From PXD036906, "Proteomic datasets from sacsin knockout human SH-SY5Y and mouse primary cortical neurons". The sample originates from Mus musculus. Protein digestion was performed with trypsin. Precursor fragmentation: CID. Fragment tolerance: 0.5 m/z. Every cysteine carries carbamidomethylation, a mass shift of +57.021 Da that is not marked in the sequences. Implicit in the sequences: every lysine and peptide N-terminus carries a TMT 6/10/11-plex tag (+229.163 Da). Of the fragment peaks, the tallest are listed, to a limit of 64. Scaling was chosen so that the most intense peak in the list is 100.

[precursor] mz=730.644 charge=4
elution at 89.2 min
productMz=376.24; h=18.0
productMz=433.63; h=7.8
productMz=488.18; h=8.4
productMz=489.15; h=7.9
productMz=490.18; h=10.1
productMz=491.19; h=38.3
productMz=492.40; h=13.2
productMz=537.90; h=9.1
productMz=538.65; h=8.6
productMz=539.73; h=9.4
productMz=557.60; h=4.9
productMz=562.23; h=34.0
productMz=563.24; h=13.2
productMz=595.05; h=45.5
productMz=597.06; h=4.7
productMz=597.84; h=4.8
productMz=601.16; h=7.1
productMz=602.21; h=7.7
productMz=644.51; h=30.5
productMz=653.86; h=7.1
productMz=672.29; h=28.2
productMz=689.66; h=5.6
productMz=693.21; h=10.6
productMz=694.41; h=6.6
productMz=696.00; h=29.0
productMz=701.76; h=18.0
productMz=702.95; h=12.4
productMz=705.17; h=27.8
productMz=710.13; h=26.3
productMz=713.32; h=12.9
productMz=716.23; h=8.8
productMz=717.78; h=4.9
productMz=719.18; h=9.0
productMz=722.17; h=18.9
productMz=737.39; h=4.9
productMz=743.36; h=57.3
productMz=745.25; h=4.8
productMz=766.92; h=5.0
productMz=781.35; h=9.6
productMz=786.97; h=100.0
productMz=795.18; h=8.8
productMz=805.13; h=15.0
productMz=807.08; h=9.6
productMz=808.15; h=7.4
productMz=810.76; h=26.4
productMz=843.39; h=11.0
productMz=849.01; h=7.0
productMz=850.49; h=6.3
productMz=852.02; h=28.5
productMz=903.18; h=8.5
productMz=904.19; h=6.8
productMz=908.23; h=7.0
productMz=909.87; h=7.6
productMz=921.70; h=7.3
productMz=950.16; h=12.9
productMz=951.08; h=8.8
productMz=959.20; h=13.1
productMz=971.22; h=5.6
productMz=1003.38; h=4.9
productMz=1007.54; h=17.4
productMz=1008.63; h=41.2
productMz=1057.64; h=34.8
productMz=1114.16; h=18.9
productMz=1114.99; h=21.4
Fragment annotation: 376.24 is y1 +K, 491.19 is y2 +D, 562.23 is y3 +A, 693.21 is y4 +M, 538.65 is y13^3, 921.70 is y15^2 +DL, 971.22 is y16^2 +V, 433.63 is b5^2, 490.18 is b6^2 +I, 539.73 is b7^2 +V, 653.86 is b9^2 +DL, 766.92 is b11^2 +LL, 950.16 is b15^2, 1007.54 is b16^2 +D, 672.29 is b16^3, 705.17 is b17^3 +V, 1114.16 is b18^2 +N, 743.36 is b18^3, 786.97 is b19^3 +M, 1003.38 is y7-H2O, 563.24 is y3 13C
Top candidate: QGHWQIVDLLLTHGADVNMADK (0.99)
Modified residues: only the fixed ones | Chemical formula: C124[13C]8H209N33[15N]2O37S | Matched intensity: 43% | Bond coverage: 12 of 21 | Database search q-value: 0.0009 | Order taken from the database: Q1-Q5, D8-L9, T12-A15